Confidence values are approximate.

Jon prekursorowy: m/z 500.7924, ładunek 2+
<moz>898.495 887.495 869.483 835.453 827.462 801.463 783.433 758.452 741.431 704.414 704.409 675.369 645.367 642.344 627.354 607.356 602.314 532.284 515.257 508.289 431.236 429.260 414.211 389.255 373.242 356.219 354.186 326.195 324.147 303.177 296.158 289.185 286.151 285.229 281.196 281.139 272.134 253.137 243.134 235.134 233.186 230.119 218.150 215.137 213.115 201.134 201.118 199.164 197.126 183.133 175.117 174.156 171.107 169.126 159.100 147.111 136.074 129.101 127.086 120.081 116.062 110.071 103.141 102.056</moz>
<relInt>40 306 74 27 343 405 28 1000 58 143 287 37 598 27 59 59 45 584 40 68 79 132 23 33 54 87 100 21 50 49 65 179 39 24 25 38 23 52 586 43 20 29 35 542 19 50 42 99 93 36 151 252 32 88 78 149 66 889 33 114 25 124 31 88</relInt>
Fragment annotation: 102.06 imm E, 175.12 y1, 215.14 a2, 243.13 b2, 286.15 y2-NH3, 303.18 y2, 356.22 b3, 414.21 y3-NH3, 431.24 y3, 515.26 y4-NH3, 532.28 y4, 627.35 y5-H2O, 645.37 y5, 741.43 y6-NH3, 758.45 y6, 869.48 y7-H2O, 887.50 y7
Likeliest peptide: LELLTQQR, 99%
Monoisotopic mass: 999.5713 Da; Intensity explained: 48%; Precursor neutral mass: 999.570 Da; Residues the ladder does not order: none

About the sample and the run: Digestion: trypsin.